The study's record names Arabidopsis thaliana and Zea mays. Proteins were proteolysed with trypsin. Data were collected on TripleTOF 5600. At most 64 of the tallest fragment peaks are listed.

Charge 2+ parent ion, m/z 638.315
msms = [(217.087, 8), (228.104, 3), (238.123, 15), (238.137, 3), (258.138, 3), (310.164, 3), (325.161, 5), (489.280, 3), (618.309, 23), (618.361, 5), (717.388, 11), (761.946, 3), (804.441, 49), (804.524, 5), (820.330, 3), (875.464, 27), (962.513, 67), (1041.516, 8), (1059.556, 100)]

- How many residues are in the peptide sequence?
  A total of 12 residues.

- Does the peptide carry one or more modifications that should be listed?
  No.

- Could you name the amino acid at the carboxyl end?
  The residue is arginine (R).

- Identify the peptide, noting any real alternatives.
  {"SEPSASVELNSR": 0.99}

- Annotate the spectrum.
  217.087 = b2, 489.280 = y4, 618.309 = y5, 717.388 = y6, 804.441 = y7, 875.464 = y8, 962.513 = y9, 1041.516 = y10-H2O, 1059.556 = y10